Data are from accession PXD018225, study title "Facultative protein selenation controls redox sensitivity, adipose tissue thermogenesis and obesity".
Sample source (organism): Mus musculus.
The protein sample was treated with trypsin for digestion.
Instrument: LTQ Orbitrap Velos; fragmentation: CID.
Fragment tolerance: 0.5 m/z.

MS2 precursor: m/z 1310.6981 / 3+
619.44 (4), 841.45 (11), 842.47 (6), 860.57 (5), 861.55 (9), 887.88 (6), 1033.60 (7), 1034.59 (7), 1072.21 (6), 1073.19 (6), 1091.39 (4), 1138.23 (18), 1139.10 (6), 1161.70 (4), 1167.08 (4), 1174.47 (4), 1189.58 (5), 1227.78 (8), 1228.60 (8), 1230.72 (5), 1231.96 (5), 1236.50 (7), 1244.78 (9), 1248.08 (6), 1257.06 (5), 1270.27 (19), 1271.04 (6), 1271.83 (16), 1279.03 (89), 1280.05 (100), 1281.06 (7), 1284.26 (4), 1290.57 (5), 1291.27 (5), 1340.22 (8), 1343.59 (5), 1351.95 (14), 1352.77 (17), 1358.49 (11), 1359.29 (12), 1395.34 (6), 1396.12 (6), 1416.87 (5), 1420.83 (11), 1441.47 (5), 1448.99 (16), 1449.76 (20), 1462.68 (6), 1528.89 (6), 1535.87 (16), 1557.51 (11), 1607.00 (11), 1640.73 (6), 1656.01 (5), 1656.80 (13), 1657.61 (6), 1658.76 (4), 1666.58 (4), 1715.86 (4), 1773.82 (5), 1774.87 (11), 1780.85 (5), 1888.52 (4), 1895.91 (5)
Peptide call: [TMT6plex]-YLIVVTDGHPLEGYK[TMT6plex]EPC[Nethylmaleimide]GGLEDAVNEAK[TMT6plex] picked at isotope +1 (40%) or something else (60%)
Peak annotations: 1448.99 -> y22^2+, 1351.95 -> y20^2+, 1656.80 -> y13, 1227.78 -> b9, 1033.60 -> b7, 1072.21 -> y15^2+, 1657.61 -> y13 13C, 860.57 -> y6, 1656.01 -> y26^2+, 619.44 -> b3